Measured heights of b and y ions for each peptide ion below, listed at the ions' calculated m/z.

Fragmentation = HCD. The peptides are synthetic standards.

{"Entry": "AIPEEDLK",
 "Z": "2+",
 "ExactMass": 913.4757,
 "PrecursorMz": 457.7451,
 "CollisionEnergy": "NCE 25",
 "peaks": [[147.11, 1, "y1"], [185.13, 15, "b2"], [260.20, 15, "y2"], [365.68, 100, "y6²⁺"], [375.22, 1, "y3"], [422.23, 1, "y7²⁺"], [504.27, 2, "y4"], [633.31, 3, "y5"], [730.36, 57, "y6"]]}

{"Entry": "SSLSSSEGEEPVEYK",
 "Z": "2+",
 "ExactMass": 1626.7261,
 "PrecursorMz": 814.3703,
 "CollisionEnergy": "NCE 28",
 "peaks": [[147.11, 15, "y1"], [175.07, 26, "b2"], [288.16, 26, "b3"], [310.18, 46, "y2"], [375.19, 28, "b4"], [439.22, 27, "y3"], [462.22, 4, "b5"], [538.29, 4, "y4"], [540.25, 1, "y9²⁺"], [549.25, 3, "b6"], [583.76, 2, "y10²⁺"], [627.28, 3, "y11²⁺"], [635.34, 100, "y5"], [670.80, 3, "y12²⁺"], [678.29, 3, "b7"], [727.34, 5, "y13²⁺"], [735.32, 2, "b8"], [764.38, 27, "y6"], [864.36, 4, "b9"], [893.43, 13, "y7"], [950.45, 84, "y8"], [993.40, 5, "b10"], [1079.49, 36, "y9"], [1090.45, 1, "b11"], [1166.52, 55, "y10"], [1189.52, 2, "b12"], [1253.55, 54, "y11"], [1318.56, 2, "b13"], [1340.59, 59, "y12"], [1453.67, 3, "y13"]]}

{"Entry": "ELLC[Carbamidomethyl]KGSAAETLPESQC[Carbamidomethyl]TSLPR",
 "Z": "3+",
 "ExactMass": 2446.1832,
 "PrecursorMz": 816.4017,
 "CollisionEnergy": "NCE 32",
 "peaks": [[175.12, 3, "y1"], [243.13, 9, "b2"], [272.17, 15, "y2"], [385.26, 3, "y3"], [472.29, 4, "y4"], [516.25, 2, "b4"], [573.34, 5, "y5"], [580.78, 2, "b11²⁺"], [587.78, 27, "y10²⁺"], [644.32, 3, "y11²⁺"], [701.37, 2, "b6"], [733.37, 11, "y6"], [788.40, 2, "b7"], [859.43, 5, "b8"], [861.42, 8, "y7"], [930.47, 5, "b9"], [948.46, 25, "y8"], [1059.51, 8, "b10"], [1077.50, 12, "y9"], [1160.56, 5, "b11"], [1174.55, 100, "y10"], [1273.65, 4, "b12"], [1287.64, 3, "y11"]]}

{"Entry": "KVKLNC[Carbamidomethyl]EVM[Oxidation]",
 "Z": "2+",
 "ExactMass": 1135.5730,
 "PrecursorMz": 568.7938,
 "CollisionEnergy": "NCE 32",
 "peaks": [[166.05, 100, "y1"], [228.17, 5, "b2"], [265.12, 22, "y2"], [356.27, 4, "b3"], [372.22, 1, "b6²⁺"], [436.74, 9, "b7²⁺"], [469.35, 5, "b4"], [486.27, 4, "b8²⁺"], [554.19, 4, "y4"], [583.39, 4, "b5"], [668.24, 1, "y5"], [743.42, 4, "b6"], [872.47, 19, "b7"], [909.42, 11, "y7"], [971.53, 30, "b8"], [1008.49, 4, "y8"]]}

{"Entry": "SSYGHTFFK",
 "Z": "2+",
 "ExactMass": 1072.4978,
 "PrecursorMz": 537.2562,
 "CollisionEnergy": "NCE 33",
 "peaks": [[147.11, 100, "y1"], [175.07, 32, "b2"], [294.18, 41, "y2"], [340.18, 21, "y5²⁺"], [368.69, 23, "y6²⁺"], [395.16, 2, "b4"], [441.25, 22, "y3"], [450.22, 45, "y7²⁺"], [493.74, 29, "y8²⁺"], [532.22, 8, "b5"], [542.30, 45, "y4"], [633.26, 15, "b6"], [679.36, 26, "y5"], [736.38, 95, "y6"], [780.33, 15, "b7"], [899.44, 66, "y7"], [927.40, 6, "b8"], [986.47, 6, "y8"]]}

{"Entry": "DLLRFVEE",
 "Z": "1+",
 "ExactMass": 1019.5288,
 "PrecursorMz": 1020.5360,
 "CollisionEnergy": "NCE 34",
 "peaks": [[148.06, 6, "y1"], [229.12, 26, "b2"], [277.10, 4, "y2"], [342.20, 15, "b3"], [498.30, 28, "b4"], [523.24, 4, "y4"], [645.37, 8, "b5"], [679.34, 9, "y5"], [744.44, 7, "b6"], [792.43, 6, "y6"], [873.48, 35, "b7"], [905.51, 100, "y7"]]}